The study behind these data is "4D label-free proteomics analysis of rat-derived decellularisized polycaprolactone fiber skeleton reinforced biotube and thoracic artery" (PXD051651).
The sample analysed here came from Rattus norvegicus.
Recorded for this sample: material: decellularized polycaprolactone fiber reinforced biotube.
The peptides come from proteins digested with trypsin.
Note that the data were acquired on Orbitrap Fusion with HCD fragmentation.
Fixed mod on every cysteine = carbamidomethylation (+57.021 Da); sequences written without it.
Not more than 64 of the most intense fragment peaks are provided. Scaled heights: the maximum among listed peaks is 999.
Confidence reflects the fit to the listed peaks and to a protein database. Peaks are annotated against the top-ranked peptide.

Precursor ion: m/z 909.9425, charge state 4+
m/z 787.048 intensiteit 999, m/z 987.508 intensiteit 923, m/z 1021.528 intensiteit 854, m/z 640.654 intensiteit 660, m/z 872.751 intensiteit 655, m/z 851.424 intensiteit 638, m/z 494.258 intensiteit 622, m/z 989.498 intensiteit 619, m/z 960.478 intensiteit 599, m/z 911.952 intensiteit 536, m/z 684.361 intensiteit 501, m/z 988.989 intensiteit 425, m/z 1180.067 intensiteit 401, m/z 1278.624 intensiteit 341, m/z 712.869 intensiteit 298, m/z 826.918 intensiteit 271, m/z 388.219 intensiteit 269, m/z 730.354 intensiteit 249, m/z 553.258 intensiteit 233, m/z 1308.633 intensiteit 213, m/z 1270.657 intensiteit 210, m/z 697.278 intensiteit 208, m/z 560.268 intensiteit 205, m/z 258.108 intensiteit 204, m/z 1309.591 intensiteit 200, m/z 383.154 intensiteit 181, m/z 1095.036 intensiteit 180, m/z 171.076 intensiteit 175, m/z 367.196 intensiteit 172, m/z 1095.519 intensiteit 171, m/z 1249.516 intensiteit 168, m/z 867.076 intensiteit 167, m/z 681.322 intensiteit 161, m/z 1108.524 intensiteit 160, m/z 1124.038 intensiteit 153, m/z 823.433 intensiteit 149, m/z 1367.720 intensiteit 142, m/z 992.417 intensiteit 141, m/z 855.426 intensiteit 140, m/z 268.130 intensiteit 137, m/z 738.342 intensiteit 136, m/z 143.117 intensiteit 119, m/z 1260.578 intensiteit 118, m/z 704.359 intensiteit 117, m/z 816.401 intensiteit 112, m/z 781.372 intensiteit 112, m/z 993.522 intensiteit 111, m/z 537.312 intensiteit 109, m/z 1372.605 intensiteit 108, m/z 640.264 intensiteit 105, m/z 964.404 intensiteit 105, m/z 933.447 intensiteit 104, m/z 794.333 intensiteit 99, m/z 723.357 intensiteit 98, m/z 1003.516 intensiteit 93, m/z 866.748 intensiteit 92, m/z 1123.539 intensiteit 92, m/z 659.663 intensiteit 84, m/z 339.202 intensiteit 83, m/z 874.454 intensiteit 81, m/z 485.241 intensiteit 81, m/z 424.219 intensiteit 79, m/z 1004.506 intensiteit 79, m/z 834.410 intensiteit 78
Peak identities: nothing assigned
Peptide matches: unknown
Neutral mass: 3635.741 Da